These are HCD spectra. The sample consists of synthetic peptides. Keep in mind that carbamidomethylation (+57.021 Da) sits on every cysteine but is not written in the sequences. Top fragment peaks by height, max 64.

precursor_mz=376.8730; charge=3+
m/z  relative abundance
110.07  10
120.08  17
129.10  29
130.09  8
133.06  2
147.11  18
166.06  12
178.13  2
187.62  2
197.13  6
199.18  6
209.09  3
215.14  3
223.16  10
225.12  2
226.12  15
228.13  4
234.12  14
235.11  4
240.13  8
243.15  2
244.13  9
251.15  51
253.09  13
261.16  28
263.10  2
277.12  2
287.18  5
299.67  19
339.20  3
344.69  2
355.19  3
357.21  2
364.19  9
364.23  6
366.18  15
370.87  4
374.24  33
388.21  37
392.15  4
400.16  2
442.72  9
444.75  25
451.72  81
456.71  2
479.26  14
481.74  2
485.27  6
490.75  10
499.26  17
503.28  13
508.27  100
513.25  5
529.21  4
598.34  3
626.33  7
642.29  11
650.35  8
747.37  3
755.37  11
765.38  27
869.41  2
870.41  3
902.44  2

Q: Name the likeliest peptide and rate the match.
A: ILHDFELNK
P(correct): 0.99

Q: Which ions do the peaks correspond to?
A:
110.07	imm H
120.08	imm F
129.10	y1-18
130.09	y1-17
147.11	y1
187.62	y3^2
199.18	a2
223.16	int LH-28
228.13	int LN
235.11	int DF-28
240.13	b4^2
243.15	y2-18
244.13	y2-17
251.15	int LH
253.09	int HD
261.16	y2
263.10	int DF
277.12	int FE
357.21	y3-17
364.23	b3
366.18	int LHD
370.87	p-18^3
374.24	y3
392.15	int DFE
400.16	int HDF
442.72	y7-18^2
451.72	y7^2
479.26	b4
485.27	y4-18
499.26	y8-18^2
503.28	y4
508.27	y8^2
513.25	int LHDF
529.21	int HDFE
598.34	a5
626.33	b5
650.35	y5
747.37	y6-18
755.37	b6
765.38	y6
902.44	y7

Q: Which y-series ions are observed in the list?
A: y1, y2, y3, y4, y5, y6, y7 and y8.

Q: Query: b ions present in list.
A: b3, b4, b5 and b6.

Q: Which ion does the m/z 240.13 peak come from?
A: The ion observed at m/z 240.13 is b4^2. It represents the first 4 residues (ILHD), charge 2+.

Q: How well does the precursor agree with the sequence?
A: A theoretical m/z of 376.8731 puts the error at -0.3 ppm.